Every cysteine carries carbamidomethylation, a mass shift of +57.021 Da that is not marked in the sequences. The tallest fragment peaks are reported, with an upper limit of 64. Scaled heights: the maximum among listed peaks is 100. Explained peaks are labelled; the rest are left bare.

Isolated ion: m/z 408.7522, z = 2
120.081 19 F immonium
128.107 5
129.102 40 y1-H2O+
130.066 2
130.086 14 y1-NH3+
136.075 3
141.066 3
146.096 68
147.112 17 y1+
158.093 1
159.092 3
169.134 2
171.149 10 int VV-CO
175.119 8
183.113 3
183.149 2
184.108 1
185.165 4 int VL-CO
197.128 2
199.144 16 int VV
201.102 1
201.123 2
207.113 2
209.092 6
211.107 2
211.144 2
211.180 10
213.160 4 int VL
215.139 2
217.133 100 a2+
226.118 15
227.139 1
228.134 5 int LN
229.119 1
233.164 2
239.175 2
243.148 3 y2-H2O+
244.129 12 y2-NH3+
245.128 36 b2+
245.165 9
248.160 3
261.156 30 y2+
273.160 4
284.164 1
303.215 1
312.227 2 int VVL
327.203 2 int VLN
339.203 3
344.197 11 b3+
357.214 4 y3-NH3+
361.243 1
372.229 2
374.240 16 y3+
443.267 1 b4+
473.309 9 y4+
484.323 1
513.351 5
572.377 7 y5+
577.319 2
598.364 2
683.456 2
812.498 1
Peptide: (+26.02)-AFVVLNK - very likely
PTMs: an acetaldehyde adduct on the N-terminus | Mass error: -0.8 ppm | Explained intensity: 66% | Cleavages seen: 5 of 6 | Source protein: AMP-binding protein (TDE_0040, Q73RP5) | Residues the ladder does not order: A1-F2

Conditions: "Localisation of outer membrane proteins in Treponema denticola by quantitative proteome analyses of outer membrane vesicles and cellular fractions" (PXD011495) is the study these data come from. The sample is from Treponema denticola ATCC 35405. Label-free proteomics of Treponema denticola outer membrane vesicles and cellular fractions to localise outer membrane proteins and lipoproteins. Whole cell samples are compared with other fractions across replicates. The peptides result from digestion with trypsin. Instrument: Q Exactive.